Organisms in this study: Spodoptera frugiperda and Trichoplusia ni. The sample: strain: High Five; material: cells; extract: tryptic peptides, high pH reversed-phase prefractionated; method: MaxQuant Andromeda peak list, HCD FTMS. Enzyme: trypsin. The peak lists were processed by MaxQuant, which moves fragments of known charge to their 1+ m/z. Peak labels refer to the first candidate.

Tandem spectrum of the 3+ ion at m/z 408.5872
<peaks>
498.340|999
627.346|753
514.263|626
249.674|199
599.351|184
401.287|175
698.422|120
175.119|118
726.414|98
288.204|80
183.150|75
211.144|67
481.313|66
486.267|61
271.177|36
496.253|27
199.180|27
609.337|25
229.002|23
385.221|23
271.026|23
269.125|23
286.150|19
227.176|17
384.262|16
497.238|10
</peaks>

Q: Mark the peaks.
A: 175.119 y1 | 183.150 internal-PL-28 | 199.180 internal-LL-28 | 211.144 internal-PL | 227.176 internal-LL | 249.674 y4(2+) | 269.125 b2-17 | 271.177 y2-17 | 286.150 b2 | 288.204 y2 | 384.262 y3-17 | 385.221 b3 | 401.287 y3 | 481.313 y4-17 | 486.267 a4 | 496.253 b4-18 | 497.238 b4-17 | 498.340 y4 | 514.263 b4 | 599.351 a5 | 609.337 b5-18 | 627.346 b5 | 698.422 a6 | 726.414 b6

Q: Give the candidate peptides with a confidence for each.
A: ERVELVPLLR
Confidence in the match: 0.99

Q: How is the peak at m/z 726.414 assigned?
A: m/z 726.414 represents b6, namely the first 6 residues (ERVELV), charge 1+.